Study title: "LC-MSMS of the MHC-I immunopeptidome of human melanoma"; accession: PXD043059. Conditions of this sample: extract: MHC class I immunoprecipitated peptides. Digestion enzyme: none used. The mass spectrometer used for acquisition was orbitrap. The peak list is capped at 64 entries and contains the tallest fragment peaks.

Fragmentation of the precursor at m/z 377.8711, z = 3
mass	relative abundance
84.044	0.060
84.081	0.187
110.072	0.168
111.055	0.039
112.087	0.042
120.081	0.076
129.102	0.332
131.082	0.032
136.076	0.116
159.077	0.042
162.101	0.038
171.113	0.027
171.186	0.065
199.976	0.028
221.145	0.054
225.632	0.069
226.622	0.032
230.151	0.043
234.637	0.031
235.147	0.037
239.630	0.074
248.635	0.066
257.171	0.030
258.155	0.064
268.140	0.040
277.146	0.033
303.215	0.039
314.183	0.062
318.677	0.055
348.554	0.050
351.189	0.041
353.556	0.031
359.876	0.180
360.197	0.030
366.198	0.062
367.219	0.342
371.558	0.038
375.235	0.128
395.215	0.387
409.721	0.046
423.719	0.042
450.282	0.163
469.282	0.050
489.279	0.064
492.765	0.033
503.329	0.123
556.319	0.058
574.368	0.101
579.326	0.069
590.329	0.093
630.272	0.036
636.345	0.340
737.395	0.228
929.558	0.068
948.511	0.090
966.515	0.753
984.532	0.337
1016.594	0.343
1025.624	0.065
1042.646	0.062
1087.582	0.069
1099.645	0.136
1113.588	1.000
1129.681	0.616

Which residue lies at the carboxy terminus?
Phenylalanine, symbol F.

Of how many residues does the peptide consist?
Number of residues: 9.

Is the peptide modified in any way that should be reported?
No.

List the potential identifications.
RTHTGEKRF
Match confidence: 99%

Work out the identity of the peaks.
84.04 imm E-18, 84.08 imm K-17, 110.07 imm H, 112.09 imm R-17, 120.08 imm F, 239.63 b4-18(2+), 248.64 b4(2+), 258.16 b2, 268.14 b5-18(2+), 277.15 b5(2+), 318.68 y5(2+), 360.20 y6-18(2+), 367.22 a3, 395.22 b3, 450.28 y3, 579.33 y4, 636.35 y5, 737.40 y6, 948.51 b8-18, 966.52 b8

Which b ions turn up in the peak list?
b2, b3, b4, b5 and b8.

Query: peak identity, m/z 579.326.
The ion at m/z 579.326 is y4, corresponding to the last 4 residues (EKRF), charge 1+.

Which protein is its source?
Transcription factor Sp4 (SP4, Q02446), residues 699 to 707 (other genes whose proteins hold it: 5).

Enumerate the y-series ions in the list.
y3, y4, y5 and y6.